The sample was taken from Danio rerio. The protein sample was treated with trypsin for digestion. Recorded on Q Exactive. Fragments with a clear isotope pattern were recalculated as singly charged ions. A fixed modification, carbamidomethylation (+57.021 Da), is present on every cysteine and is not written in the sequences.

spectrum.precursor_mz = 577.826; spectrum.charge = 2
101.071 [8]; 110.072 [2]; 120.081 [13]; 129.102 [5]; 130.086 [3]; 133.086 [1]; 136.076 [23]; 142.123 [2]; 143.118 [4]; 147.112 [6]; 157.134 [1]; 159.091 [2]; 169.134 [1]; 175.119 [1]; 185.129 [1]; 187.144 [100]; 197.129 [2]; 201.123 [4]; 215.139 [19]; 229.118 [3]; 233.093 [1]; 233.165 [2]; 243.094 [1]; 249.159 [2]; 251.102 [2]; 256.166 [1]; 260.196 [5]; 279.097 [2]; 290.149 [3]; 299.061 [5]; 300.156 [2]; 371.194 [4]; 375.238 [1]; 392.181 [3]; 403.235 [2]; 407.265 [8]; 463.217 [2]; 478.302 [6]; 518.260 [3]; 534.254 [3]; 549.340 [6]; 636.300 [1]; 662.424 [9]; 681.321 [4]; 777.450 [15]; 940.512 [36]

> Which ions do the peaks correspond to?
147.112,y1+
260.196,y2+
407.265,y3+
478.302,y4+
549.340,y5+
662.424,y6+
777.450,y7+
940.512,y8+
215.139,b2+
129.102,y1-H2O+
130.086,y1-NH3+
197.129,b2-H2O+
187.144,a2+
157.134,int. LA-CO
185.129,int. LA
201.123,int. DL-CO
229.118,int. DL
251.102,int. YD-CO
256.166,int. LAA
279.097,int. YD
290.149,int. AAF
300.156,int. DLA
371.194,int. DLAA
392.181,int. LYD
403.235,int. LAAF
463.217,int. YDLA
120.081,Imm-F
136.076,Imm-Y

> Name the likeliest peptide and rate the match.
TLYDLAAFLK (very strong, 99%)

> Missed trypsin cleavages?
Missed sites: 0.

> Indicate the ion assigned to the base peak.
m/z 187.144 corresponds to a2+, i.e. the first 2 residues (TL), charge 1+, minus CO.

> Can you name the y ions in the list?
y1, y2, y3, y4, y5, y6, y7 and y8.